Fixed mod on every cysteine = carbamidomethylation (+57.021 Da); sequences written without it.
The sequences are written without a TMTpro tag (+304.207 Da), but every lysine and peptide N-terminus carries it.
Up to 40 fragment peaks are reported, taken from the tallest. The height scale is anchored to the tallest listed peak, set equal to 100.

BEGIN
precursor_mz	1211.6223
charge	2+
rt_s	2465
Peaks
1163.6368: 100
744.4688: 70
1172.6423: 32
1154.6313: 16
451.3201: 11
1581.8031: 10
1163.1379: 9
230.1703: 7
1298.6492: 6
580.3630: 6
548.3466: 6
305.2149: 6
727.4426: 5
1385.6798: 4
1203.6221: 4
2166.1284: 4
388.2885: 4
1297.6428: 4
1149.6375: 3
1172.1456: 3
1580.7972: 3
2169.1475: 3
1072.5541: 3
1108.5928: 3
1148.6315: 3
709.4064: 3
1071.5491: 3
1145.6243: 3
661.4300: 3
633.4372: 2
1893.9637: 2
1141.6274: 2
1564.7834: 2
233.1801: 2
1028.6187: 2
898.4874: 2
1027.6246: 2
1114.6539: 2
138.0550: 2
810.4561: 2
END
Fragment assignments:
  451.3201 y1
  580.3630 y2
  709.4064 y3
  810.4561 y4
  1071.5491 y7
  1297.6428 y9
  1580.7972 y12
  548.3466 b2
  661.4300 b3
  744.4688 b4-H3PO4
  1027.6246 b7-H3PO4
  633.4372 a3
  305.2149 whole tag
  1072.5541 y7 isotope
Plausible peptides:
  SRLT(+79.97)PVSPESSSTEEK | 0.95
PTMs: phosphorylation on T4 | Mass error: +0.6 ppm | Intensity explained: 34%

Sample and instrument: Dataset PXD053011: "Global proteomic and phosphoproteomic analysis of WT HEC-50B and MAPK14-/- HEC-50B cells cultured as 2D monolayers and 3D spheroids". The specimen is from Homo sapiens. Experimental condition: strain: HEC-50B; material: cells; time: 12 days culture; extract: phosphopeptides (Fe-NTA enrichment); mixed conditions: wild type and MAPK14 knockout, 2D monolayer and 3D spheroid; fraction: 3. Digestion was done with trypsin. The measurements used Orbitrap Exploris 480 as the mass spectrometer and HCD for fragmentation.